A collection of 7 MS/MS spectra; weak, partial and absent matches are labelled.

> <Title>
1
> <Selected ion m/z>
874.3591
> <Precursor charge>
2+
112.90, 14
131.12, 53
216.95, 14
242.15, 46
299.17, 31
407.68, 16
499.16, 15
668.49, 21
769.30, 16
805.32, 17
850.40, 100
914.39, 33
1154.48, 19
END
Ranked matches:
- LQGAC(+57.02)GSC(+57.02)PSSTM(+15.99)TM(+15.99)K (weak, 60%)
Fragment matches: b2 = 242.15 | b3 = 299.17 | y8-CH4SO = 850.40 | y8 = 914.39 | y11-CH4SO = 1154.48

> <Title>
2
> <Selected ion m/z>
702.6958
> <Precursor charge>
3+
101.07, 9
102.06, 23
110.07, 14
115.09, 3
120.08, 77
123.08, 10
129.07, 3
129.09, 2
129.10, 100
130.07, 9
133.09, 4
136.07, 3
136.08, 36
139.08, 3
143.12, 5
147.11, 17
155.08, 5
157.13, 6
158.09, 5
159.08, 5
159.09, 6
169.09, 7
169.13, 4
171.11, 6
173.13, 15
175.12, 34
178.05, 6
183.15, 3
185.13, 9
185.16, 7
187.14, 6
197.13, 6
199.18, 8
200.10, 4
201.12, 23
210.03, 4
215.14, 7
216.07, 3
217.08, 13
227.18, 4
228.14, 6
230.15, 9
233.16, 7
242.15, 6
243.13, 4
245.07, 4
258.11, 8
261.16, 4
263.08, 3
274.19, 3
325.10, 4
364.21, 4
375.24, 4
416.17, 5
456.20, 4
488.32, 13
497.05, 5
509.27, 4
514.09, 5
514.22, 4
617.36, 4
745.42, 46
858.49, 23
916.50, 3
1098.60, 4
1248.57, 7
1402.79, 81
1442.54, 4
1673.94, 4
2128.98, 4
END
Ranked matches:
- TKPSVNFTDEEIQELTVR (strong, 90%)
Precursor mass error: +0.7 ppm
Bonds covered: 8 of 17
Fragment matches: immonium Q = 101.07 | immonium E = 102.06 | immonium F = 120.08 | y1-NH3 = 158.09 | y1 = 175.12 | b2 = 230.15 | y2 = 274.19 | y6-H2O^2+ = 364.21 | y3 = 375.24 | y4 = 488.32 | y5 = 617.36 | y6 = 745.42 | y9-H2O = 1098.60 | b11 = 1248.57

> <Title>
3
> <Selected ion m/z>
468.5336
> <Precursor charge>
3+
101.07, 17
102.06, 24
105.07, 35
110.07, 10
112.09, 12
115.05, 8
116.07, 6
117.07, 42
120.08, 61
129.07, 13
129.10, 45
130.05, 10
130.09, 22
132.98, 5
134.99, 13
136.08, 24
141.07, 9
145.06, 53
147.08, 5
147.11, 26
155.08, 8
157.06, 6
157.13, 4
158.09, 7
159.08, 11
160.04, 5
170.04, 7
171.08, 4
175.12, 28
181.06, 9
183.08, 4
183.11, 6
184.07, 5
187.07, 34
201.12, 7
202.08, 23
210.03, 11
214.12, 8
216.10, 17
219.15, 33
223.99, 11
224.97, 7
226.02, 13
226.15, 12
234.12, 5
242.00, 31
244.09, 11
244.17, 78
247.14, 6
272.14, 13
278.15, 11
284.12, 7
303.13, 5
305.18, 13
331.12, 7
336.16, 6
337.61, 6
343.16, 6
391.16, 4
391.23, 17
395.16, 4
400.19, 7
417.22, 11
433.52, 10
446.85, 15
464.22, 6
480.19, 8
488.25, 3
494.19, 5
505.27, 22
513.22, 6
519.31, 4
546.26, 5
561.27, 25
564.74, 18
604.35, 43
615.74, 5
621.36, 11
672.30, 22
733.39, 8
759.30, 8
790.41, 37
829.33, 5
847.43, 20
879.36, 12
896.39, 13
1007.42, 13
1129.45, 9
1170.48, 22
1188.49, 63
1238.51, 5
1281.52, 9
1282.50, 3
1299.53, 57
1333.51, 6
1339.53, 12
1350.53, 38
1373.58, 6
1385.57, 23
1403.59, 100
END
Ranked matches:
- NTDHEERDEMK (strong, 90%)
Precursor mass error: +0.5 ppm
Bonds covered: 4 of 10
Fragment matches: immonium E = 102.06 | immonium H = 110.07 | immonium R-NH3 = 112.09 | y1-H2O = 129.10 | y1-NH3 = 130.09 | y1 = 147.11 | b2 = 216.10 | y2 = 278.15 | a3 = 303.13 | b3 = 331.12 | y9-H2O = 1170.48 | y9 = 1188.49 | precursor = 1403.59

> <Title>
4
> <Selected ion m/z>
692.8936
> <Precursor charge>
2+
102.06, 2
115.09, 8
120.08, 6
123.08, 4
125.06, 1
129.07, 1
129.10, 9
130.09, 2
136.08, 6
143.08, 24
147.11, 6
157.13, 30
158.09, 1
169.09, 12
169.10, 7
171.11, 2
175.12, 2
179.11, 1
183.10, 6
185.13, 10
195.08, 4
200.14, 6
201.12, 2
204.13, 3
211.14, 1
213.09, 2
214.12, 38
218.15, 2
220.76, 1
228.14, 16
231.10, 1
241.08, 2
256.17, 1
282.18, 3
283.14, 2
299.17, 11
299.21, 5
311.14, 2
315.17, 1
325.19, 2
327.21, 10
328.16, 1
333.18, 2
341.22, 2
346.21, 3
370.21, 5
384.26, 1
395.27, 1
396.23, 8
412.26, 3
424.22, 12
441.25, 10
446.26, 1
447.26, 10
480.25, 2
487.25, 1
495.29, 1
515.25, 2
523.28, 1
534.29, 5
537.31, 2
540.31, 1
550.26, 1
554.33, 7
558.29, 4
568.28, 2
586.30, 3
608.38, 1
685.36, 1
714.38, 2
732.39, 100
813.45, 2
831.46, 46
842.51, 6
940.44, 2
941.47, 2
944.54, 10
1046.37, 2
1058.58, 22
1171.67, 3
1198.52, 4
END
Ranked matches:
- AAALNIVPTSTGAAK (very strong, 99%)
Precursor mass error: +0.3 ppm
Bonds covered: 11 of 14
Fragment matches: a2 = 115.09 | internal GA = 129.07 | y1-H2O = 129.10 | y1-NH3 = 130.09 | b2 = 143.08 | y1 = 147.11 | internal AL-CO = 157.13 | internal AL = 185.13 | y2-H2O = 200.14 | y2-NH3 = 201.12 | b3 = 214.12 | y2 = 218.15 | internal LN = 228.14 | internal AAL = 256.17 | internal ALN = 299.17 | a4 = 299.21 | b4 = 327.21 | internal LNI = 341.22 | y4 = 346.21 | internal AALN = 370.21 | internal ALNI = 412.26 | b5-NH3 = 424.22 | b5 = 441.25 | y5 = 447.26 | internal PTSTGA = 515.25 | y6 = 534.29 | b6-NH3 = 537.31 | b6 = 554.33 | y8-H2O = 714.38 | y8 = 732.39 | y9-H2O = 813.45 | y9 = 831.46 | y10 = 944.54 | y11 = 1058.58 | y12 = 1171.67

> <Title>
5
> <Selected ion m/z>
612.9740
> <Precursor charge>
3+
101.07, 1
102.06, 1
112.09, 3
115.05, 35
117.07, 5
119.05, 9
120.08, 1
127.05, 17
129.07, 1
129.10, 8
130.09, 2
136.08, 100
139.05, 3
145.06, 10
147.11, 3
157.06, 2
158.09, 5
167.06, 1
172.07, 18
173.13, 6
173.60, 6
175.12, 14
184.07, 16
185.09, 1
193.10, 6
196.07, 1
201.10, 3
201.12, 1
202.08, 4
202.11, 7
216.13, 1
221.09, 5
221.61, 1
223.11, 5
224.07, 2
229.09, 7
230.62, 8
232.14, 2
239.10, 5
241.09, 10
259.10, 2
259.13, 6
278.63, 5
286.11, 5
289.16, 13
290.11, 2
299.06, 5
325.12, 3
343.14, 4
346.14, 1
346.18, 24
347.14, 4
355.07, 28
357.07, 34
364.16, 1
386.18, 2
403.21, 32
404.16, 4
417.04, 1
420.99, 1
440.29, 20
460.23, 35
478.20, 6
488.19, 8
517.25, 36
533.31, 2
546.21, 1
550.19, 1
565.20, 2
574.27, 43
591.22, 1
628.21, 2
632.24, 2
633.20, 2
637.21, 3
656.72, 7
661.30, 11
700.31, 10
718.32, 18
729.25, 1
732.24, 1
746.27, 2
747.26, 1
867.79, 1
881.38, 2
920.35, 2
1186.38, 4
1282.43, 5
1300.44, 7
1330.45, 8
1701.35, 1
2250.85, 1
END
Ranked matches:
- KSPTMTSPHQGPKNGNR (weak, 45%)
Fragment matches: immonium Q = 101.07 | immonium R-NH3 = 112.09 | y1-NH3 = 158.09 | y3^2+ = 173.60 | y1 = 175.12 | b2 = 216.13 | y4^2+ = 230.62 | y2 = 289.16 | y3 = 346.18 | y4 = 460.23

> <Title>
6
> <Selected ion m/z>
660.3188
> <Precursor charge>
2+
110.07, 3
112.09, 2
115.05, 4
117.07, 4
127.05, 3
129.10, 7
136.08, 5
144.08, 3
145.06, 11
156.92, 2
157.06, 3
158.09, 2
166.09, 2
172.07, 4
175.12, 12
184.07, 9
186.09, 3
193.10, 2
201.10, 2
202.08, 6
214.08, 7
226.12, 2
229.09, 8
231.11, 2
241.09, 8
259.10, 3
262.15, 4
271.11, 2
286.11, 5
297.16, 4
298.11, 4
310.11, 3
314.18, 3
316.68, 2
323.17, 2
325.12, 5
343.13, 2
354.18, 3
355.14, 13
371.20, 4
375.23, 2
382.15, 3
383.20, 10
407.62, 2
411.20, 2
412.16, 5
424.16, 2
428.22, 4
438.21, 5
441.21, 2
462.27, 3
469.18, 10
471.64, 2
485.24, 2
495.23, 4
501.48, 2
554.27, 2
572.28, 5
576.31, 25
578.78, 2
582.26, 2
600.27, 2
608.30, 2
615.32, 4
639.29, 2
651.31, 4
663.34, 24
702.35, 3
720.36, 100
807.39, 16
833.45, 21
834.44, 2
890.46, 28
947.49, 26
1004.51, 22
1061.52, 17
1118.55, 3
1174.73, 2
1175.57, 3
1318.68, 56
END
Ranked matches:
- NSGGGRRNSMQR (strong, 90%)
Precursor mass error: -3.2 ppm
Bonds covered: 5 of 11
Fragment matches: immonium R-NH3 = 112.09 | y1-NH3 = 158.09 | y1 = 175.12 | b2-H2O = 184.07 | b2 = 202.08 | a3 = 231.11 | b3-H2O = 241.09 | b3 = 259.10 | b4-H2O = 298.11 | b5-H2O = 355.14 | precursor-H2O^2+ = 651.31 | y7 = 947.49 | y8 = 1004.51 | y10 = 1118.55

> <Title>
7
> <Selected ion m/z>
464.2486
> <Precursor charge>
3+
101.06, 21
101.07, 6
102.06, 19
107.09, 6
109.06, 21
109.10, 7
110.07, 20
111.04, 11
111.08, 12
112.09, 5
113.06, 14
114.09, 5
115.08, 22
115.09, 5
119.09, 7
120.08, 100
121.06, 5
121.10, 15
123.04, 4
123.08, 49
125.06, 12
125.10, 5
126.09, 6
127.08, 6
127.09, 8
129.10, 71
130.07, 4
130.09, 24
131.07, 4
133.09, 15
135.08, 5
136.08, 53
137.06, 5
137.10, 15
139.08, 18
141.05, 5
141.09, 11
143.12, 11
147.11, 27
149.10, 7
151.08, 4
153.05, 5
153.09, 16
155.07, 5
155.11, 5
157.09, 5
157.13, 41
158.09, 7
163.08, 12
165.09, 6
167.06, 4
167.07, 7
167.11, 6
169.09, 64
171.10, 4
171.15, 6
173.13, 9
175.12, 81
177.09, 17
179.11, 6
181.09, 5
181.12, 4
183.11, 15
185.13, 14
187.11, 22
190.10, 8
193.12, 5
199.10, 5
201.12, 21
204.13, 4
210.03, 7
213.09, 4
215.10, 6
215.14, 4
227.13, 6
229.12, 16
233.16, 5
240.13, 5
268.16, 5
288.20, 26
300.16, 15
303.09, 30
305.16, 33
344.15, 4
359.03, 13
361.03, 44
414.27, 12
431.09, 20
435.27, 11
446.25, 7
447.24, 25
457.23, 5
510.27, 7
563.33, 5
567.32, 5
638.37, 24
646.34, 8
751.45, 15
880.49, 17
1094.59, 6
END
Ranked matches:
- DVIEDLDRFIR (very strong, 98%)
Precursor mass error: -0.9 ppm
Bonds covered: 6 of 10
Fragment matches: immonium E = 102.06 | immonium R-NH3 = 112.09 | immonium F = 120.08 | y1-NH3 = 158.09 | y1 = 175.12 | a2 = 187.11 | b2 = 215.10 | y2 = 288.20 | y3 = 435.27 | b4 = 457.23 | y10^2+ = 638.37

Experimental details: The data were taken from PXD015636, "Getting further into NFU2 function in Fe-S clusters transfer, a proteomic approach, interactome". The biological source of the sample is Arabidopsis thaliana. The digest was prepared with trypsin. Data were collected on Q Exactive. Where isotope peaks gave a fragment's charge, it was converted to its singly charged m/z.